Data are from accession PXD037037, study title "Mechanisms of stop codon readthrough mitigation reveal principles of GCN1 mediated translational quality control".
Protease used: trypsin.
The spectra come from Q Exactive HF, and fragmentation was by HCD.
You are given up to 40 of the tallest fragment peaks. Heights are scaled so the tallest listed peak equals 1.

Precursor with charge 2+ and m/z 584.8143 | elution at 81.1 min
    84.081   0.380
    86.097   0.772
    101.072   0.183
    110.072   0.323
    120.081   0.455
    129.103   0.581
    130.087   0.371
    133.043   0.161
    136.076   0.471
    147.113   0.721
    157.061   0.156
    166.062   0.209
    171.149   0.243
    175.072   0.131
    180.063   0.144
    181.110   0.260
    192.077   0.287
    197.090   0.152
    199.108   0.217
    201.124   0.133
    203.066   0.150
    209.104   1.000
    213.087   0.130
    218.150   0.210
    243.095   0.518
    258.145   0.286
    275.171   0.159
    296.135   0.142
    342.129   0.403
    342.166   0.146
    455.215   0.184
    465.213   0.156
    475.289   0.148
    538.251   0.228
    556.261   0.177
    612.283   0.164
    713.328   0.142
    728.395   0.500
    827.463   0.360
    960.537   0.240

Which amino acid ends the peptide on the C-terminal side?
Lysine, K.

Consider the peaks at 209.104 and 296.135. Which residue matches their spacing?
Spacing 87.031 -> serine (S), residue mass 87.032.

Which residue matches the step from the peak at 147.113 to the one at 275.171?
The gap amounts to 128.058; the matching residue is glutamine (Q) at residue mass 128.059.

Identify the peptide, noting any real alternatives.
AHSAVLDSLQK [0.90]

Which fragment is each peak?
  147.113 y_1
  275.171 y_2
  475.289 y_4
  960.537 y_9
  209.104 b_2
  296.135 b_3
  129.103 y_1-H2O
  130.087 y_1-NH3
  258.145 y_2-NH3
  181.110 a_2
  84.081 imm(K-NH3)
  86.097 imm(L/I)
  101.072 imm(Q)
  110.072 imm(H)

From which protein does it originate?
ATP synthase subunit d, mitochondrial (atp-5, Q17763, Caenorhabditis elegans), residues 65 to 75.

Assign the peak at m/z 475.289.
The signal at m/z 475.289 corresponds to y_4, namely the last 4 residues (SLQK), charge 1+.

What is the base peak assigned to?
The annotation at m/z 209.104 is b_2, which stands for the first 2 residues (AH), charge 1+.

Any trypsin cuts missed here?
Zero missed sites.